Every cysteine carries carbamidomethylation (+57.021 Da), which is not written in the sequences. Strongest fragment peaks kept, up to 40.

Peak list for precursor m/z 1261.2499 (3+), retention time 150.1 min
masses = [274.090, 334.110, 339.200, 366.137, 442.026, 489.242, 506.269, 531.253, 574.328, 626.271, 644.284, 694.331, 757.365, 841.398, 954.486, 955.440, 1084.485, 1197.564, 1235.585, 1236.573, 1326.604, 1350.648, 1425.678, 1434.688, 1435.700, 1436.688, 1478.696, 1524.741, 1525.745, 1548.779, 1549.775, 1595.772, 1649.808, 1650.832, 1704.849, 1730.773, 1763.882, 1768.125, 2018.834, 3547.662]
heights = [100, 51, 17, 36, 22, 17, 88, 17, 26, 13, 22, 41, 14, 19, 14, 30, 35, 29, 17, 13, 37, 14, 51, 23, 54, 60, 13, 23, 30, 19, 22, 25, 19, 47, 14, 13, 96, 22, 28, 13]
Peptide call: GSDWLGDQDAIHYMTEQAPAAVVELENFGMPFSR [0.90]
Calculated monoisotopic mass: 3780.7188 Da; Precursor error: +2.4 ppm; Explained intensity: 47%; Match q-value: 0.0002; Taxon: Sparus aurata; Residues whose order the peaks leave open: G1-A18, P19-A20, G29-M30, P31-R34
Identified fragments: y4 = 506.269, y6 = 694.331, y7 = 841.398, y8 = 955.440, y9 = 1084.485, y10 = 1197.564, y11 = 1326.604, y12 = 1425.678, y13 = 1524.741, y14 = 1595.772, y16 = 1763.882, b18 = 2018.834, y4-17 = 489.242, y15-17 = 1649.808, int. PAAV = 339.200, y13 isotope = 1525.745

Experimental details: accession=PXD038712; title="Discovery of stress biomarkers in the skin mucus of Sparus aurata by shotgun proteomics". organism=Sparus aurata. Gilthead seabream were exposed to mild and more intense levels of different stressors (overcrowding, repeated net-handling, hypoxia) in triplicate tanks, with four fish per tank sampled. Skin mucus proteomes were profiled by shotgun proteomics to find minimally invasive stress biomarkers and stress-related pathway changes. Sample details: material: skin mucus; treatment: hypoxia. The protease used was trypsin. Instrument | Q Exactive.